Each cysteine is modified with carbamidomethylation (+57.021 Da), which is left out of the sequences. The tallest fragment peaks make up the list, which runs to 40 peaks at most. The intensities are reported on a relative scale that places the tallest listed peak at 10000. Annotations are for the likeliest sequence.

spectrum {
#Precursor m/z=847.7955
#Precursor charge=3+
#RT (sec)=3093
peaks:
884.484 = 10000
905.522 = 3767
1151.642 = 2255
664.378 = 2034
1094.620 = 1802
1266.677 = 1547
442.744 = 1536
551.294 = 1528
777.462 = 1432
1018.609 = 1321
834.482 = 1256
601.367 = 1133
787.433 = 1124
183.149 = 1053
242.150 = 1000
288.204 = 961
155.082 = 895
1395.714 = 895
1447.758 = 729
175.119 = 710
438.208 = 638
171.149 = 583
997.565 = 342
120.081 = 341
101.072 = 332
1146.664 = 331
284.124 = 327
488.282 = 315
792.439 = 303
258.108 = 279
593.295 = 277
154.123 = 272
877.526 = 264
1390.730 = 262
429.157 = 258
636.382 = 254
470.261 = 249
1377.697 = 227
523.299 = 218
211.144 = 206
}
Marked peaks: 101.072 (imm. Q) | 155.082 (int GP) | 175.119 (y1+) | 183.149 (int PL-CO) | 211.144 (int PL) | 242.150 (int LQ) | 258.108 (int QE) | 284.124 (int PGE) | 288.204 (y2+) | 438.208 (b5+) | 442.744 (y8++) | 488.282 (y4+) | 523.299 (a6+) | 551.294 (b6+) | 601.367 (y5+) | 636.382 (a7+) | 664.378 (b7+) | 777.462 (b8+) | 787.433 (y7+) | 834.482 (b9+) | 877.526 (a10+) | 884.484 (y8+) | 905.522 (b10+) | 997.565 (y9+) | 1018.609 (b11+) | 1094.620 (y10+) | 1146.664 (b12+) | 1151.642 (y11+) | 1266.677 (y12+) | 1377.697 (y13-H2O+) | 1390.730 (b14+) | 1395.714 (y13+) | 1447.758 (b15+)
Sequence: AATHGLILGALQEDGPLPGELAELR
Chance of being right: 0.99
Mods: none | Molecular formula: C112H185N31O36 | Calculated mass: 2540.3599 Da | Precursor error: +1.9 ppm | Cleavages seen: 18 of 24 | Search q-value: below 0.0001 | Protein match: RUS family member 1 (Rusf1, Q91W34) | Residues: 379-403 | Taxon: Mus musculus | Neutral mass: 2540.365 Da | Residues the ladder does not order: A1-G5, G19-E20, A22-E23

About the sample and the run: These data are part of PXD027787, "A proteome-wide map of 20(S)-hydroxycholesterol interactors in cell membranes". Source organism: Mus musculus. A biotinylated, photoreactive chemoproteomics probe mimicking the osteogenic oxysterol 20(S)-hydroxycholesterol was used to map its protein interactors in membranes of living mouse fibroblasts. Probe pulldowns with competition by 20(S)-hydroxycholesterol and related sterols were quantified by TMT multiplexing or label-free analysis. Recorded for this sample: strain: NIH3T3; material: cell lysate; extract: biotinylated 20(S)-hydroxycholesterol probe pulldown. Cleavage enzyme: trypsin. Spectra were acquired by HCD fragmentation.